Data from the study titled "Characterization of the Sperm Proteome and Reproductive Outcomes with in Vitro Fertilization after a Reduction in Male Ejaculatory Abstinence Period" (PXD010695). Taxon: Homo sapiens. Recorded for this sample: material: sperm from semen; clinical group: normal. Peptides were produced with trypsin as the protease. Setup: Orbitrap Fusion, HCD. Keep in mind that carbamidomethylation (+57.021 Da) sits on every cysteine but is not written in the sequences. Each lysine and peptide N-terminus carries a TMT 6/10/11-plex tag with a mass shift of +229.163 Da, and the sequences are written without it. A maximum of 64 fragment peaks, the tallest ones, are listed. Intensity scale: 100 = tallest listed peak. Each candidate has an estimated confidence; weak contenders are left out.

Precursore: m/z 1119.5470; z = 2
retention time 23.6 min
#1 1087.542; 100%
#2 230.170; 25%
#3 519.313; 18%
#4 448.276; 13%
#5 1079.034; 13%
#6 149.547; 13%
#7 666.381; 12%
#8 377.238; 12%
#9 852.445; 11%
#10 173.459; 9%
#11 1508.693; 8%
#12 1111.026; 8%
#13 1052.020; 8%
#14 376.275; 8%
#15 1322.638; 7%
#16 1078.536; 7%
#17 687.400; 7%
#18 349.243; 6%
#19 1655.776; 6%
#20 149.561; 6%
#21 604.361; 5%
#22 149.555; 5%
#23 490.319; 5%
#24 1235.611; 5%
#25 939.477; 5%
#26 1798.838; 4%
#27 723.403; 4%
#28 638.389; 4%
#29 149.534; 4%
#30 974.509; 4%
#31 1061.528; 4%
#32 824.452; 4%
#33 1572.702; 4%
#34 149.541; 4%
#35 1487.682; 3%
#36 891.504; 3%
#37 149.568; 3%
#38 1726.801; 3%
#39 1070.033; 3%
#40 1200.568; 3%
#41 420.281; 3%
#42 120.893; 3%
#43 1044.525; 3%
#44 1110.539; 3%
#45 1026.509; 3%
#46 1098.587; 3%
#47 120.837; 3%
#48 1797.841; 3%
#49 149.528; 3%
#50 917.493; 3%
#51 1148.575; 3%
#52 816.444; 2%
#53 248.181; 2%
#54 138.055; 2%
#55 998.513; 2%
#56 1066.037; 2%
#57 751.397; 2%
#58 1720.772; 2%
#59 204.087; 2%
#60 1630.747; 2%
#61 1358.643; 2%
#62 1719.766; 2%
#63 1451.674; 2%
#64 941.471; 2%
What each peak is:
y1 +K	376.28
y2 +N	490.32
y3 +N	604.36
y4 +M(ox)	751.40
y13	1572.70
y14 +F	1719.77
b1 +F	377.24
b2 +A	448.28
b3 +A	519.31
b4 +F	666.38
b5 +G	723.40
b6 +E	852.45
b7 +S	939.48
b8 +S	1026.51
b10 +SS	1200.57
b12 +GT	1358.64
b13 +E	1487.68
y4-64	687.40
y5-64	816.44
y6-64	917.49
y7-64	974.51
y9-64	1148.58
y10-64	1235.61
y11-64	1322.64
y12-64	1451.67
y13-64	1508.69
y14-64	1655.78
y15-64	1726.80
y16-64	1797.84
a1	349.24
a2	420.28
a4	638.39
a6	824.45
a8	998.51
p-64^2+	1087.54
p-18^2+	1110.54
p-17^2+	1111.03
tag ion	230.17
y14 isotope	1720.77
y16-64 isotope	1798.84
Hits: {"FAAFGESSSSGTEM(ox)NNK": 0.99}
Elemental formula: C89[13C]8H150N22[15N]2O34S
Mass error: +5.3 ppm
Matched intensity: 75%
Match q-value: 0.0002
From protein: Tubulin polymerization-promoting protein family member 2 (TPPP2, P59282)
Protein positions: 12-28
Species: Homo sapiens
Order not shown by the fragments: G11-T12